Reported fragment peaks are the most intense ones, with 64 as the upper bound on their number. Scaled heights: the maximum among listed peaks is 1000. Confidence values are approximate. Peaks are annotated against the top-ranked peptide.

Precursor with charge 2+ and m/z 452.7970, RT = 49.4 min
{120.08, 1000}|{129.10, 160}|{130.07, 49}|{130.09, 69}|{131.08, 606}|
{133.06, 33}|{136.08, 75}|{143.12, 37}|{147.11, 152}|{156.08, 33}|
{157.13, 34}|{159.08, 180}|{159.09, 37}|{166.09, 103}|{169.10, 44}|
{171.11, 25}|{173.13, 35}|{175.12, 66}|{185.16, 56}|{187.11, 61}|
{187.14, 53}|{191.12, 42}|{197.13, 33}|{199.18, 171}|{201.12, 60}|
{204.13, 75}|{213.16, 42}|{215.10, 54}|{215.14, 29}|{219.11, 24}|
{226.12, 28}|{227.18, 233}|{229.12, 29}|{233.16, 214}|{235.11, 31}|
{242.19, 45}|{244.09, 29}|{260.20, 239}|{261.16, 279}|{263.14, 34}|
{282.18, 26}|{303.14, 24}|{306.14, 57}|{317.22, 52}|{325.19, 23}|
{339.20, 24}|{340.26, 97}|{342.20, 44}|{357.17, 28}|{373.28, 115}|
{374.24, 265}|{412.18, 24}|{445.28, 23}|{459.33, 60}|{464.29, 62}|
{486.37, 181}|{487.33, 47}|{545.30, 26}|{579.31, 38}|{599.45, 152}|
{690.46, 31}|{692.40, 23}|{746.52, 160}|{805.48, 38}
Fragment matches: 147.11 is y1+ +K, 260.20 is y2+ +L, 373.28 is y3+ +I, 486.37 is y4+ +L, 599.45 is y5+ +L, 746.52 is y6+ +F, 159.08 is b2+ +SA, 306.14 is b3+ +F, 129.10 is y1-H2O+, 130.09 is y1-NH3+, 242.19 is y2-H2O+, 131.08 is a2+, 191.12 is int AF-CO, 199.18 is int LL-CO, 219.11 is int AF, 227.18 is int LL, 233.16 is int FL-CO, 261.16 is int FL, 340.26 is int LLI, 374.24 is int FLL, 445.28 is int AFLL, 487.33 is int FLLI, 120.08 is immonium F
Candidates, best first: {"SAFLLILK": 0.99}
Mods: none
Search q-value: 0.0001
Stretches of unproven order: S1-A2

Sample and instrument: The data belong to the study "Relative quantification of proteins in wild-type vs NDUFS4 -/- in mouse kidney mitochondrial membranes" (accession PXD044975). Material from Mus musculus was analysed. Sample details: material: kidney mitochondrial membranes; genotype: Ndufs4 knockout (-/-); health: Leigh syndrome model; time: age 4-5 weeks. Proteins were cut into peptides with trypsin. Instrument = Q Exactive HF; fragmentation = HCD.